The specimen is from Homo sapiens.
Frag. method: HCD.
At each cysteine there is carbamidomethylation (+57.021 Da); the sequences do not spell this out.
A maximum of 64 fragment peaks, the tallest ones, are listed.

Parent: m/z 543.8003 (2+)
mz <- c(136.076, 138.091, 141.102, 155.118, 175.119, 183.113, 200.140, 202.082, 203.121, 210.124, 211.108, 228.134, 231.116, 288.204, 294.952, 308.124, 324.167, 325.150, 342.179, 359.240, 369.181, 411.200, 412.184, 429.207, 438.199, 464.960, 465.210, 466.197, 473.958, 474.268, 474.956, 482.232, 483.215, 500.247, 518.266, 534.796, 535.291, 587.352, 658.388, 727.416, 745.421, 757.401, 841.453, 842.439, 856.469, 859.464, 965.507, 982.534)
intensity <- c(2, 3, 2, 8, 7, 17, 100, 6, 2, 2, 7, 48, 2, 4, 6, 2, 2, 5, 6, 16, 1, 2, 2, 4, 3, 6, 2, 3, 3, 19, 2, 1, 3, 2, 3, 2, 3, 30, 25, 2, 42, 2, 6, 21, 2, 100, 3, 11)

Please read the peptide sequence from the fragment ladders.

A precursor at m/z 543.8003 with charge 2+ means a neutral mass of 1085.586 Da.

y ions in order from the C-terminus, measured from water plus a proton (19.018):
y1 175.119: +156.101 = R
y2 288.204: +113.085 = L/I
y3 359.240: +71.036 = A
y4 474.268: +115.028 = D
y5 587.352: +113.084 = L/I
y6 658.388: +71.036 = A
y7 745.421: +87.033 = S
y8 859.464: +114.043 = N
Spacing between the final y ion and MH+: 227.13 = tentatively A + R, or L/I + N, or Q + V, order unknown

In the b series, reading runs from the N-terminus and begins at a proton (1.007):
b2 228.134: +227.127 = tentatively A + R, or L/I + N, or Q + V, order unknown
b3 342.179: +114.045 = N
b4 429.207: +87.028 = S
b5 500.247: +71.040 = A

That gives [gap 227.127]NSALDALR; these steps do not settle the rest. Any L could be I.

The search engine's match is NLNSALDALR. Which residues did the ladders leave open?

NL accounts for the 227.127 gap (calc. 227.127).
Total: 1085.583 Da calculated, 1085.586 Da from the precursor.

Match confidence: high, 99%
Fragment annotation:
859.46: y8
200.14: a2
228.13: b2
745.42: y7
587.35: y5
658.39: y6
842.44: y8-NH3
474.27: y4
359.24: y3
175.12: y1
211.11: b2-NH3
342.18: b3
841.45: y8-H2O
202.08: int. NS
325.15: b3-NH3
288.20: y2
429.21: b4
483.22: b5-NH3
535.29: precursor-NH3++
500.25: b5
727.42: y7-H2O
412.18: b4-NH3
411.20: b4-H2O
210.12: b2-H2O
324.17: b3-H2O
534.80: precursor-H2O++
482.23: b5-H2O